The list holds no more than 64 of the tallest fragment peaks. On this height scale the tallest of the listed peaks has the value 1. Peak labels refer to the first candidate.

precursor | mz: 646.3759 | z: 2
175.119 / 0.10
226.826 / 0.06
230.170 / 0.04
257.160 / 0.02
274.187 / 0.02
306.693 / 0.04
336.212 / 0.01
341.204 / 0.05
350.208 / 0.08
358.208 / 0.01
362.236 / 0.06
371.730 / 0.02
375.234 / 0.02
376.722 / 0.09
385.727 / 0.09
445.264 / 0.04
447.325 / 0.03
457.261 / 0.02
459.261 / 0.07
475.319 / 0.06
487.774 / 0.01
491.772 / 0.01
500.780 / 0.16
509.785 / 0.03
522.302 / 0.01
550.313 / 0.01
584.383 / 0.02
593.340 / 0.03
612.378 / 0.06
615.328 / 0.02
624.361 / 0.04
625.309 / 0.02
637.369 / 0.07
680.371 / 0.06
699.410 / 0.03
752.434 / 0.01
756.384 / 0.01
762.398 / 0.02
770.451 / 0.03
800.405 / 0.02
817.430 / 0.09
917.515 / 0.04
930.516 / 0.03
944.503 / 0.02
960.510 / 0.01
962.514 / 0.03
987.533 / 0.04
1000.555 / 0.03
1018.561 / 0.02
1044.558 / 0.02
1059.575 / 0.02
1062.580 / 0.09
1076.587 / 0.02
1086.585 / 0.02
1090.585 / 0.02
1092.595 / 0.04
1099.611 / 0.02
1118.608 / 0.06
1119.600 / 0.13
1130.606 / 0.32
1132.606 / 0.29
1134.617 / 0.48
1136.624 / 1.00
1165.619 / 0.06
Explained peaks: y1 175.119, y2 274.187, y3 375.234, y4 522.302, y5 593.340, y6 680.371, y7 817.430, y8 930.516, b1 362.236, b2 475.319, b3 612.378, b4 699.410, b4^2+ 350.208, b5 770.451, b5^2+ 385.727, b6 917.515, b6^2+ 459.261, b7 1018.561, b7^2+ 509.785, y2-NH3 257.160, y3-NH3 358.208, y7-NH3 800.405, b4-H2O^2+ 341.204, b5-H2O 752.434, b5-H2O^2+ 376.722, b7-H2O 1000.555, b7-H2O^2+ 500.780, b8-H2O 1099.611, b8-H2O^2+ 550.313, a2 447.325, a3 584.383, precursor-H2O^2+ 637.369
What it could be:
1. [TMTpro]-GLHSAFTVR (prob. 99%)
Formula: C52[13C]7H95N15[15N]2O15; Calculated monoisotopic mass: 1290.7369 Da; Precursor error: +0.3 ppm; Intensity explained: 33%; Bond coverage: 8 of 8; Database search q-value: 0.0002; Precursor neutral mass: 1290.737 Da; Residues whose order the peaks leave open: none

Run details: Digestion of the proteins employed trypsin. Acquisition instrument: Orbitrap Fusion Lumos.